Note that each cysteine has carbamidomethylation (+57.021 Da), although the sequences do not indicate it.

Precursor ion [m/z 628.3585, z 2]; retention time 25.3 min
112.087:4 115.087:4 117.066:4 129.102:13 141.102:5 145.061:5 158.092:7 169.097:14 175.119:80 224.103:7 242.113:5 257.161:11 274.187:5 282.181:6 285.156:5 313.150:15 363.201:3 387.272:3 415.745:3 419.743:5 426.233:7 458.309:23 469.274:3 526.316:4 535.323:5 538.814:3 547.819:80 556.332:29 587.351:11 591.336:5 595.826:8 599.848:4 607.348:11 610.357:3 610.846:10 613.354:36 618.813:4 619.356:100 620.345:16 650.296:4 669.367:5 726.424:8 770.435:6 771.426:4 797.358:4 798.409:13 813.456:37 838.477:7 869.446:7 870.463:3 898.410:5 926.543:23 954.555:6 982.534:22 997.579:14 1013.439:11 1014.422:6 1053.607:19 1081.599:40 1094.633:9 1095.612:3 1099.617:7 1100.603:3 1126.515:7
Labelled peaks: 175.119 = y1+ +R | 274.187 = y2+ +V | 387.272 = y3+ +L | 458.309 = y4+ +A | 587.351 = y5+ +E | 415.745 = y7++ +SR | 556.332 = y10++ +PAL | 599.848 = y11++ +S | 145.061 = b2+ +GS | 242.113 = b3+ +P | 313.150 = b4+ +A | 426.233 = b5+ +L | 669.367 = b7+ +SR | 798.409 = b8+ +E | 869.446 = b9+ +A | 982.534 = b10+ +L | 1081.599 = b11+ +V | 158.092 = y1-NH3+ | 257.161 = y2-NH3+ | 726.424 = y6-NH3+ | 813.456 = y7-NH3+ | 926.543 = y8-NH3+ | 997.579 = y9-NH3+ | 1094.633 = y10-NH3+ | 547.819 = y10-NH3++ | 591.336 = y11-NH3++ | 224.103 = b3-H2O+ | 117.066 = a2+ | 285.156 = a4+ | 1053.607 = a11+ | 619.356 = parent-H2O++ | 141.102 = int. PA-CO | 169.097 = int. PA | 282.181 = int. PAL | 112.087 = imm(R-NH3)
Interpretation: GSPALSREALVR, 99%
PTMs: none
Calculated mass: 1254.7044 Da
Explained intensity: 76%
Bonds covered: 10 of 11
Measured neutral mass: 1254.702 Da

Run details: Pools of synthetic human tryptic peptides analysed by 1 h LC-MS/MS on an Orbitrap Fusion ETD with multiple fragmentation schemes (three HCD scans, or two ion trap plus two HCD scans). Fragmentation by HCD. The sample consists of synthetic peptides.